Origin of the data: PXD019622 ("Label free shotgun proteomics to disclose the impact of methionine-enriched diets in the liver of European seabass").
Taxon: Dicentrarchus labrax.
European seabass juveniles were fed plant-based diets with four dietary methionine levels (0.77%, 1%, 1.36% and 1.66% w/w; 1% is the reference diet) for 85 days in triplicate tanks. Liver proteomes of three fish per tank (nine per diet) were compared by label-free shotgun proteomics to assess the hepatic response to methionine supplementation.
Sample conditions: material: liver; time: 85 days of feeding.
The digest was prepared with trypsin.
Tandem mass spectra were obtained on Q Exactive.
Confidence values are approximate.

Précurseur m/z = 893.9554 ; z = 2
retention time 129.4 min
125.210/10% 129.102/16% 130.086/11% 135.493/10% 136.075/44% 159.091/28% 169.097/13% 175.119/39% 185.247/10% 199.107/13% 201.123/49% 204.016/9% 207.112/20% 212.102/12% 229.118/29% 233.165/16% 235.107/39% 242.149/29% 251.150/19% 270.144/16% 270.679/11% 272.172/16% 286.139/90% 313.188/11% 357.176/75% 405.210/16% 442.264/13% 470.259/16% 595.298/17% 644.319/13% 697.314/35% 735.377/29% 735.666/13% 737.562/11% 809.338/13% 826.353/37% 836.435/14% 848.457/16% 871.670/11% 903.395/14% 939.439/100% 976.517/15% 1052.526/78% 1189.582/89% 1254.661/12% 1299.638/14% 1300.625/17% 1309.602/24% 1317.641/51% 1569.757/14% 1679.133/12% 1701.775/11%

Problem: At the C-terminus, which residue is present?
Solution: Arginine [R].

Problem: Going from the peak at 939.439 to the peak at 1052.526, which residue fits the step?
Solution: The gap comes to 113.087. The residue that fits is leucine or isoleucine (L/I), residue mass 113.084.

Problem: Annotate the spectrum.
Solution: {"175.119": "y(1) +R", "405.210": "y(3) +TE", "697.314": "y(5) +YE", "826.353": "y(6) +E", "939.439": "y(7) +L", "1052.526": "y(8) +L", "1189.582": "y(9) +H", "595.298": "y(9)++", "1317.641": "y(10) +Q", "836.435": "y(14)++", "229.118": "b(2) +DL", "286.139": "b(3) +G", "357.176": "b(4) +A", "470.259": "b(5) +I", "735.377": "b(7) +QH", "848.457": "b(8) +L", "809.338": "y(6)-NH3", "1299.638": "y(10)-H2O", "1300.625": "y(10)-NH3", "201.123": "a(2)", "442.264": "a(5)", "242.149": "IQ internal", "251.150": "HL internal", "313.188": "AIQ internal", "136.075": "immonium Y"}

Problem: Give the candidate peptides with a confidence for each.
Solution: DLGAIQHLLEYETER [confident]

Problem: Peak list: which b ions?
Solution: b2, b3, b4, b5, b7 and b8.

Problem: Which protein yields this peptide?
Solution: Ubiquinone biosynthesis monooxygenase COQ6, mitochondrial (COQ6, A0A8C4F4T4), residues 416 to 430.